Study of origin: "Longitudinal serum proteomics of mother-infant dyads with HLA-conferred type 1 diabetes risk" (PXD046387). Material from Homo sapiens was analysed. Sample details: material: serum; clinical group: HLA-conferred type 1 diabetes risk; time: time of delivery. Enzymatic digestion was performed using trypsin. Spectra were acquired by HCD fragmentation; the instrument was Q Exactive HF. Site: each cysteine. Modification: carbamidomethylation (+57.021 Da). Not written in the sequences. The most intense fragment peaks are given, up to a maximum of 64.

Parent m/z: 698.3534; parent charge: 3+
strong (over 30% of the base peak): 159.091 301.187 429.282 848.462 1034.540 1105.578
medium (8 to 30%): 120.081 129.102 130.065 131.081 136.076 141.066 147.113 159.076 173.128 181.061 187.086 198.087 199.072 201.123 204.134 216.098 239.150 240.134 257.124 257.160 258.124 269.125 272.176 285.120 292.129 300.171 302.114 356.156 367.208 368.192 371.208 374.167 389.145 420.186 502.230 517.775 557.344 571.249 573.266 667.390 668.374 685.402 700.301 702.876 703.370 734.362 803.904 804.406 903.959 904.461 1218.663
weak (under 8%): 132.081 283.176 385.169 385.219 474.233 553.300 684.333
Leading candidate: ASQSISS(+27.99)WLAWYQQKPGK
Reliability: tentative, 45%
Lower-ranked matches: ASQSIS(+27.99)SWLAWYQQKPGK (tentative, 45%)
Same sequence; the site is what is uncertain.
Protein match: Immunoglobulin kappa variable 1-5 (IGKV1-5, P01602) | Location: 47-64 | Protein's organism: Homo sapiens | Neutral mass: 2092.038 Da
Ion assignments, taking the likeliest candidate: {"y1": 147.113, "y2": 204.134, "y3": 301.187, "y4": 429.282, "y5": 557.344, "y6": 685.402, "y7": 848.462, "y8": 1034.540, "y8^2": 517.775, "y9": 1105.578, "y10": 1218.663, "y11^2": 702.876, "y13^2": 803.904, "y15^2": 903.959, "b2": 159.076, "b4": 374.167, "y1-H2O": 129.102, "y3-H2O": 283.176, "y6-NH3": 668.374, "b2-H2O": 141.066, "b3-H2O": 269.125, "b4-H2O": 356.156, "a2": 131.081, "internal SI-CO": 173.128, "internal SQ-H2O": 198.087, "internal SI": 201.123, "internal SQ": 216.098, "internal QQ": 257.124, "internal QK": 257.160, "internal AW": 258.124, "internal WL-CO": 272.176, "internal YQ": 292.129, "internal WL": 300.171, "internal S(+27.99)W": 302.114, "internal WLA": 371.208, "internal QQK": 385.219, "internal SS(+27.99)W": 389.145, "internal YQQ": 420.186, "internal ISS(+27.99)W": 502.230, "Y immonium": 136.076, "W immonium": 159.091, "y13^2 isotope": 804.406, "y15^2 isotope": 904.461}